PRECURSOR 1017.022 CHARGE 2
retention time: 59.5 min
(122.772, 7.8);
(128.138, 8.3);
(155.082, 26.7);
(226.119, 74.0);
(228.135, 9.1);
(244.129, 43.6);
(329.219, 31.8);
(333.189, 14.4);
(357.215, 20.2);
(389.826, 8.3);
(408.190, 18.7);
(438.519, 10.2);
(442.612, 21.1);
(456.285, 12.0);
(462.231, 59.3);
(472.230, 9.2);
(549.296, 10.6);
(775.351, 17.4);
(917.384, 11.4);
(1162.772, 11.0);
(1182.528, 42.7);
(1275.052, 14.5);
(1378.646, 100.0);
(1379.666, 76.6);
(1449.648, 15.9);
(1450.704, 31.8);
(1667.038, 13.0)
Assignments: {"333.189": "y3+", "462.231": "y4+", "775.351": "y7+", "1182.528": "y10+", "1378.646": "y12+", "244.129": "b3+", "357.215": "b4+", "456.285": "b5+", "155.082": "b2-H2O+", "226.119": "b3-H2O+", "329.219": "a4+", "228.135": "internal VQ", "408.190": "internal PFY"}
Best hit: ATAIVQAPVPFYPTDEGTR (90%)
Modified residues: none; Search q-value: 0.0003; From protein: Fibronectin type-III domain-containing protein (HMPREF9195_00674, A0AA87NW58)

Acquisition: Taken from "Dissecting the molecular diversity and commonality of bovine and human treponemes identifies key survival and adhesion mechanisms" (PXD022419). Experimental condition: material: cell pellet. The peptides result from digestion with trypsin. Recorded on Q Exactive.